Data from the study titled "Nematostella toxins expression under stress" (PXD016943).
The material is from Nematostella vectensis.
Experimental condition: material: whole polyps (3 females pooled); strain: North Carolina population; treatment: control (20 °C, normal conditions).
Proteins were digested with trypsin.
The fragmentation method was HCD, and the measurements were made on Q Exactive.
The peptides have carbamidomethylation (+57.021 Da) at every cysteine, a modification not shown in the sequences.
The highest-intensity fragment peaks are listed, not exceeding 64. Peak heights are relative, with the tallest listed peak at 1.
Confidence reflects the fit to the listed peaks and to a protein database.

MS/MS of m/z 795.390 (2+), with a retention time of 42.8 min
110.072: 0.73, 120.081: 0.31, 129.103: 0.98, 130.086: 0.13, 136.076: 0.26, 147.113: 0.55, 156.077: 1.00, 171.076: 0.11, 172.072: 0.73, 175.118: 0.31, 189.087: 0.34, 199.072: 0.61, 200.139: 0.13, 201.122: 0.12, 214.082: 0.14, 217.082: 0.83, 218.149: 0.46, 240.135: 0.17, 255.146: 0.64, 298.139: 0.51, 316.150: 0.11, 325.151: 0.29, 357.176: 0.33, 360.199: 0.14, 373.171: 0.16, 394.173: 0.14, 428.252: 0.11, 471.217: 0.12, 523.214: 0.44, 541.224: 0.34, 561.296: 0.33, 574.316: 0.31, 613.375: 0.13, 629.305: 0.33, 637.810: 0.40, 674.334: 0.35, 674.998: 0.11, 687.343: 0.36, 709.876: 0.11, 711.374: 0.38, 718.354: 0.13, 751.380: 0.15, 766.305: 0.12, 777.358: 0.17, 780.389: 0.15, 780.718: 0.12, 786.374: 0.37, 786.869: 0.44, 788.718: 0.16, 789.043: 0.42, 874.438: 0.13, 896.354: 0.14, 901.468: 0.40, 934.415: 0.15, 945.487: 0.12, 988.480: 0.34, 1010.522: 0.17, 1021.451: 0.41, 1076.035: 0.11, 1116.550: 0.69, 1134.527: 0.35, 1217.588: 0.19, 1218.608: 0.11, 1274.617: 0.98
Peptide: DTVGTGANYHNELAK - almost certain
Mods: none | Molecular formula: C67H104N20O25 | Bond coverage: 10 of 14 | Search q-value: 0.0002 | Order not shown by the fragments: D1-T2, G6-A7, N11-L13
Assignments:
imm(H): 110.072
y1-H2O: 129.103
y1-NH3: 130.086
imm(Y): 136.076
y1: 147.113
a2: 189.087
b2-H2O: 199.072
y2-H2O: 200.139
y2-NH3: 201.122
b2: 217.082
y2: 218.149
b3-H2O: 298.139
b3: 316.150
internal NEL: 357.176
b4: 373.171
y5: 574.316
y12-NH3(2+): 629.305
y12(2+): 637.810
y13(2+): 687.343
y6: 711.374
p-H2O(2+): 786.374
p-NH3(2+): 786.869
y7: 874.438
y8: 988.480
y10: 1116.550
y11: 1217.588
y12: 1274.617